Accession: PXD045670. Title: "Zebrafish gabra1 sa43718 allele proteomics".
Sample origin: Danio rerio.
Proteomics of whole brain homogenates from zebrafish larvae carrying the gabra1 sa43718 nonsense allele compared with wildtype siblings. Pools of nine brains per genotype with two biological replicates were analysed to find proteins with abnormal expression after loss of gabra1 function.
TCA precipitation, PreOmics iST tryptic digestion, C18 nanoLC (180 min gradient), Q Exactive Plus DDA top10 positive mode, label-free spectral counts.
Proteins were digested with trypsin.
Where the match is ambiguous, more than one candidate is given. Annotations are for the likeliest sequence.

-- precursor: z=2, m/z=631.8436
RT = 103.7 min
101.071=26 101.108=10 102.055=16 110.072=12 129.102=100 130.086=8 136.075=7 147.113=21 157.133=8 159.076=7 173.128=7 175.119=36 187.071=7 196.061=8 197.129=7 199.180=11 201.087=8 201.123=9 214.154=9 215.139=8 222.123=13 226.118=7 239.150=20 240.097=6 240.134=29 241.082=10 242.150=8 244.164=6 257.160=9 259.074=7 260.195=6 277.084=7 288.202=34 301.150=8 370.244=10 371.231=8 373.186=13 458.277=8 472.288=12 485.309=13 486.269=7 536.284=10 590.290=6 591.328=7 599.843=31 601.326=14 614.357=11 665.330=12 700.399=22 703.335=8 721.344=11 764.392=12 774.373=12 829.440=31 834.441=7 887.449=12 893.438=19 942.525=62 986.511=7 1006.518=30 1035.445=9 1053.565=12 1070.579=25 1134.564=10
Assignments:
175.119: y1 +R
536.284: y4 +TLM[Oxidation]
665.330: y5 +E
764.392: y6 +V
893.438: y7 +E
1006.518: y8 +L
257.160: b2 +KQ
370.244: b3 +L
472.288: y4-CH4SO
601.326: y5-CH4SO
700.399: y6-CH4SO
829.440: y7-CH4SO
942.525: y8-CH4SO
1070.579: y9-CH4SO
239.150: b2-H2O
240.134: b2-NH3
101.108: a1
599.843: p-CH4SO++
101.071: imm Q
102.055: imm E
First choice: KQLEVETLM[Oxidation]R, 99%
Formula: C53H95N15O18S | Monoisotopic mass: 1261.6700 Da | Error: +2.1 ppm | Explained intensity: 46% | Precursor neutral mass: 1261.673 Da | Order taken from the database: K1-Q2, T7-M9